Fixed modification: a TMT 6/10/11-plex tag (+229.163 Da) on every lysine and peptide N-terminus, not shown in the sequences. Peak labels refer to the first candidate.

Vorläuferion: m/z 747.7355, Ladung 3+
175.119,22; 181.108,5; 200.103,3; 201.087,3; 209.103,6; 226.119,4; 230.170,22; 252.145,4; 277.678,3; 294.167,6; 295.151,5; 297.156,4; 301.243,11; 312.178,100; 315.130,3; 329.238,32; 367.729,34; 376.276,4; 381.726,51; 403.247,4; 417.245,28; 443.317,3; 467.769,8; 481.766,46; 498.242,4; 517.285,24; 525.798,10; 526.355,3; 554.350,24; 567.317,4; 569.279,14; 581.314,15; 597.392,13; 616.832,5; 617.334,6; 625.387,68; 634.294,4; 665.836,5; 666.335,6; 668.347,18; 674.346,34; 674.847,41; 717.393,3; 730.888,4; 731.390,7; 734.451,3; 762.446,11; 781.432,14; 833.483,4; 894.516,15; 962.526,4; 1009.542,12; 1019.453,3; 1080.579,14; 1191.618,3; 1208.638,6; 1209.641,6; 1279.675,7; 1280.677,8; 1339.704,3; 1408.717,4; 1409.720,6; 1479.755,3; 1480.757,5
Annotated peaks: y1 (175.119) | y2 (312.178) | y4 (498.242) | y5 (569.279) | y6 (668.347) | y7 (781.432) | y8 (894.516) | y9 (1009.542) | y10 (1080.579) | y11 (1208.638) | y12 (1279.675) | y13 (1408.717) | y14 (1479.755) | b1 (329.238) | b3 (554.350) | b4 (625.387) | b5 (762.446) | b5(2+) (381.726) | b6 (833.483) | b6(2+) (417.245) | b7 (962.526) | b7(2+) (481.766) | b8(2+) (517.285) | b9(2+) (581.314) | b10(2+) (616.832) | b11(2+) (674.346) | b12(2+) (730.888) | y2-H2O (294.167) | y2-NH3 (295.151) | y11-NH3 (1191.618) | b11-NH3(2+) (665.836) | a1 (301.243) | a3 (526.355) | a4 (597.392) | a5 (734.451) | internal AH-CO (181.108) | internal QA (200.103) | internal AE (201.087) | internal AH (209.103) | internal PQ (226.119) | internal PQA (297.156) | internal QAD (315.130) | internal PQAHAE (634.294) | tag ion (230.170) | b10(2+) M+1 (617.334) | b11-NH3(2+) M+1 (666.335) | b11(2+) M+1 (674.847) | b12(2+) M+1 (731.390) | y11 M+1 (1209.641) | y12 M+1 (1280.677) | y13 M+1 (1409.720) | y14 M+1 (1480.757)
Best match: VPQAHAEAQADLLVAADHR (confidence 0.99)
Modifications: only the fixed ones | Formula: C94[13C]4H158N29[15N]O30 | Error: -0.8 ppm | Bond coverage: 16 of 18 | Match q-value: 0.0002

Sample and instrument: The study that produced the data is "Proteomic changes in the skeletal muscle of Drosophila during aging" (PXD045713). Species sampled: Drosophila melanogaster. Enzymatic digestion was performed using trypsin. MS instrument: Orbitrap Fusion | fragmentation: HCD.